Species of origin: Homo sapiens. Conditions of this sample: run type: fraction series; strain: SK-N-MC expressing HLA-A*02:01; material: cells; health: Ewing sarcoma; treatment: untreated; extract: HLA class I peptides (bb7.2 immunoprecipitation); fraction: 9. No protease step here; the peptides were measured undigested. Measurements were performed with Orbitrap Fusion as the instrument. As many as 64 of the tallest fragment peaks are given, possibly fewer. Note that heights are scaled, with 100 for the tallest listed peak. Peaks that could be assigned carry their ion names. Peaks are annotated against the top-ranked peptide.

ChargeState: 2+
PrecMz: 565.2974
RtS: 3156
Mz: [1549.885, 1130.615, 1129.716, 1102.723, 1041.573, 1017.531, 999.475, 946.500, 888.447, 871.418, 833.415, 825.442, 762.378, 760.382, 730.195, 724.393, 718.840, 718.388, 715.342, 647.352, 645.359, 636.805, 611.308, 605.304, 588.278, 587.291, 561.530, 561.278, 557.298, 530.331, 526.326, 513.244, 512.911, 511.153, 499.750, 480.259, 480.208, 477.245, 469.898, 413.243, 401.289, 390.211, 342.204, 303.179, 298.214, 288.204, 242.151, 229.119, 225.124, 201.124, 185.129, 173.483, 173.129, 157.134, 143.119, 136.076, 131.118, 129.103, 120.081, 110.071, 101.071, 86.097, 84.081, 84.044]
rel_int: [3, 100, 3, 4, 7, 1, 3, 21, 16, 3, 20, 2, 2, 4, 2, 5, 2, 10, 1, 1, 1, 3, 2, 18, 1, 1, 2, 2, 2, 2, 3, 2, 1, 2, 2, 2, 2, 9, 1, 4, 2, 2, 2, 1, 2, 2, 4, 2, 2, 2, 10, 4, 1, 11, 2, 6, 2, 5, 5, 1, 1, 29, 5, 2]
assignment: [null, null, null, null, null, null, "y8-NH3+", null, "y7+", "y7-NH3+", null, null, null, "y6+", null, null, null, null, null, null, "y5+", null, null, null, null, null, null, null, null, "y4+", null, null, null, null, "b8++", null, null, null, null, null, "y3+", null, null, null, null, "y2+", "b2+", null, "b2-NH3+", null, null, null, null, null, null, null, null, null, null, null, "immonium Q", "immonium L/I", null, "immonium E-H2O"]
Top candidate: IQQDDEIRL
Match confidence: 0.99
Chemical formula: C47H80N14O18
Share of listed intensity explained: 20%
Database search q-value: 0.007
Protein match: DNA-directed RNA polymerase II subunit RPB7 (POLR2G, P62487)
Position in protein: 137-145
Organism: Homo sapiens
Observed mass: 1128.580 Da
Residues the ladder does not order: I1-Q2
Another precursor seems to contribute: ALLDIQSSGRA, charge 2, m/z 565.81; its peaks: b2+ 185.129, b3+ 298.214, y3+ 303.179, y4+ 390.211, b4+ 413.243, y5+ 477.245, b5+ 526.326, y6+ 605.304, y7+ 718.388, y8+ 833.415, y9+ 946.500, b10+ 1041.573